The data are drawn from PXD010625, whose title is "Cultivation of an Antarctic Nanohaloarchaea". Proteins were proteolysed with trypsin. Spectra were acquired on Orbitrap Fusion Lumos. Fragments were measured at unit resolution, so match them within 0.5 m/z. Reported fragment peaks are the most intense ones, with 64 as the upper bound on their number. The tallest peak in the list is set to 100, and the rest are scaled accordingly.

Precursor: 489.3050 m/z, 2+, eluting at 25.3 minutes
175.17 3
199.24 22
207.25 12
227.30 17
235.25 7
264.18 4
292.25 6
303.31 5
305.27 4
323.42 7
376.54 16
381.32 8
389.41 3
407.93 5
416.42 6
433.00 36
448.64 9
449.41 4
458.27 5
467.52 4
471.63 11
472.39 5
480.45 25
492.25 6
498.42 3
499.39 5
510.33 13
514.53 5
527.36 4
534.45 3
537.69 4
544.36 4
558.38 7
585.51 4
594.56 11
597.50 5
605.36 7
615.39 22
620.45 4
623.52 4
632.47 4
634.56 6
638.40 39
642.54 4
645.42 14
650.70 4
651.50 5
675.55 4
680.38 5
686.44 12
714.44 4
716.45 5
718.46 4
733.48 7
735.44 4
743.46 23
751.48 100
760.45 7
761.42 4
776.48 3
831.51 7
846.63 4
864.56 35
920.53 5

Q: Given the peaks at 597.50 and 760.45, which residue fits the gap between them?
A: Observed difference: 162.95. Matching residue: tyrosine (Y). Residue mass: 163.06.

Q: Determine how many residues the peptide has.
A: 8 residues long.

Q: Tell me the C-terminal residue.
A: That is lysine (K).

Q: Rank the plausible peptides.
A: ILIKEYAK
Match confidence: confident
Lower-ranked matches: none close

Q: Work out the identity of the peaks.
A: y3 (381.32), y4 (510.33), y5 (638.40), y6 (751.48), y6^2+ (376.54), y7 (864.56), y7^2+ (433.00), b2 (227.30), b5 (597.50), b6 (760.45), b7 (831.51), y4-18 (492.25), y5-18 (620.45), y6-18 (733.48), y7-18 (846.63), b6-17 (743.46), a2 (199.24), parent-18^2+ (480.45), b6 isotope (761.42)